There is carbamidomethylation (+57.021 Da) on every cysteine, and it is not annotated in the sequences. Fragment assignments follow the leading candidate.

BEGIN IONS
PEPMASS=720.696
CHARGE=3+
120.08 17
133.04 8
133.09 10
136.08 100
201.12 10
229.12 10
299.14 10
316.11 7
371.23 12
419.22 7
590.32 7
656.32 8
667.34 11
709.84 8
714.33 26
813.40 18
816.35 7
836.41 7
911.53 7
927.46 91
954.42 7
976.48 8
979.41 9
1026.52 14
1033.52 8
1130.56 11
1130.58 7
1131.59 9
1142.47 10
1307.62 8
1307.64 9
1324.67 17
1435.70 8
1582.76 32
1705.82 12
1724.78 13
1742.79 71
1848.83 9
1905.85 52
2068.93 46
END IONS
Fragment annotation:
y9: 1033.52
y10: 1130.58
y12: 1324.67
b7: 836.41
y12-NH3: 1307.64
imm(Y): 136.08
Suggested sequence: TTYLEDLPPPPEYELAPSK [tentative]
Precursor neutral mass: 2159.066 Da

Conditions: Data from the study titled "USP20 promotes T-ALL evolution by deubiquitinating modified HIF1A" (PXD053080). Source organism: Homo sapiens. Conditions of this sample: material: cell lysate immunoprecipitate; genotype: USP20-Flag overexpression; treatment: control IgG pull-down. Proteins were cut into peptides with trypsin. For these measurements the instrument was Orbitrap Exploris 480. Fragments with a clear isotope pattern were recalculated as singly charged ions.